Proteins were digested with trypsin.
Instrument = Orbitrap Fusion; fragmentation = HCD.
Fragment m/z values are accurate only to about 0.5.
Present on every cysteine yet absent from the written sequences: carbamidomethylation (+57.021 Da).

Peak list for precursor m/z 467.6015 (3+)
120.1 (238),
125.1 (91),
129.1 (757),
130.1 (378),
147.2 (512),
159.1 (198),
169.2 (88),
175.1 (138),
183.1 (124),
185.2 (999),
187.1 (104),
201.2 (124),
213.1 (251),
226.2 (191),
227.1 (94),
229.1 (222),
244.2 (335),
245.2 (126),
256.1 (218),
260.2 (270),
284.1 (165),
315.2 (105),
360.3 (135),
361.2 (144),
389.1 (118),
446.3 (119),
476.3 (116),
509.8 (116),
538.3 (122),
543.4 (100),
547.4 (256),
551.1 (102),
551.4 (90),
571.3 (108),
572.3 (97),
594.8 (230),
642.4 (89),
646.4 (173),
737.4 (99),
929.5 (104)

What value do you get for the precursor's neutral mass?
Neutral mass = 3 × (m/z − 1.00728) = 1399.783 Da.

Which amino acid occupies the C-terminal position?
The residue is lysine (K).

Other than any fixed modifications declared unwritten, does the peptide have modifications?
No, there is none to report.

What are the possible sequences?
LVLDADKVASEIK
Estimated probability: 99%

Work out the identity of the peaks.
y1	147.2
y2	260.2
y3	389.1
y4	476.3
y5	547.4
y6	646.4
y10²⁺	538.3
y11²⁺	594.8
b2	213.1
b11²⁺	571.3
y1-H2O	129.1
b7-H2O	737.4
a2	185.2